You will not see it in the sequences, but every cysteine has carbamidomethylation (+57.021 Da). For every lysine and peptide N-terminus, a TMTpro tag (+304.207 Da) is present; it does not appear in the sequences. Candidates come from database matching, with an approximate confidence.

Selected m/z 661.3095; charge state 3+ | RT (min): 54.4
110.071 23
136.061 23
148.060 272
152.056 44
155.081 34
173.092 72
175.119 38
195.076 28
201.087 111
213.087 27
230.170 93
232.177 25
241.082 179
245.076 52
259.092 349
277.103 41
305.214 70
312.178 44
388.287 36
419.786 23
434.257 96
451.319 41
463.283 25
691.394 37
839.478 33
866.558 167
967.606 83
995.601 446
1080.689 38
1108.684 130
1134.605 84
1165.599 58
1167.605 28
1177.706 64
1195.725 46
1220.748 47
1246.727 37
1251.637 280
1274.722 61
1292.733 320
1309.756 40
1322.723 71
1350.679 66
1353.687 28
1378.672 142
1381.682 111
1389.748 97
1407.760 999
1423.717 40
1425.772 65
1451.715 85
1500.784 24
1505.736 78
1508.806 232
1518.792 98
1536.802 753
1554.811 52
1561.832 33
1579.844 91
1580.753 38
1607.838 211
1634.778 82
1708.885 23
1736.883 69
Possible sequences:
* EKEIS(+79.97)DDEAEE (very strong)
Modified residues: phosphorylation on S5
Monoisotopic mass: 1980.9062 Da
Error: +0.2 ppm
Backbone bonds with an ion: 8 of 10
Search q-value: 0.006
Species: Mus musculus
Peptide ends: one end was not made by the enzyme
Order not fixed by the main ion series: S5-D7
Fragment annotation:
110.071 23 none
136.061 23 none
148.060 272 y1
152.056 44 none
155.081 34 none
173.092 72 internal EA-CO
175.119 38 none
195.076 28 none
201.087 111 internal EA
213.087 27 none
230.170 93 none
232.177 25 none
241.082 179 none
245.076 52 internal DE
259.092 349 y2-H2O
277.103 41 y2
305.214 70 intact tag
312.178 44 none
388.287 36 none
419.786 23 none
434.257 96 b1
451.319 41 none
463.283 25 none
691.394 37 none
839.478 33 none
866.558 167 b2
967.606 83 a3
995.601 446 b3
1080.689 38 a4
1108.684 130 b4
1134.605 84 none
1165.599 58 none
1167.605 28 none
1177.706 64 b5-H3PO4
1195.725 46 none
1220.748 47 none
1246.727 37 none
1251.637 280 none
1274.722 61 none
1292.733 320 b6-H3PO4
1309.756 40 none
1322.723 71 none
1350.679 66 none
1353.687 28 none
1378.672 142 none
1381.682 111 none
1389.748 97 none
1407.760 999 b7-H3PO4
1423.717 40 none
1425.772 65 none
1451.715 85 none
1500.784 24 none
1505.736 78 b7
1508.806 232 none
1518.792 98 none
1536.802 753 b8-H3PO4
1554.811 52 none
1561.832 33 none
1579.844 91 none
1580.753 38 none
1607.838 211 b9-H3PO4
1634.778 82 b8
1708.885 23 none
1736.883 69 b10-H3PO4

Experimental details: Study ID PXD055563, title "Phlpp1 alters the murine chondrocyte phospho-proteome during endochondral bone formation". In terms of species, the sample is from Mus musculus. Sample details: material: chondrocytes; extract: phosphopeptide enriched (Fe-NTA); fraction: 07. The digesting enzyme was trypsin. The peptides were measured on Orbitrap Fusion Lumos.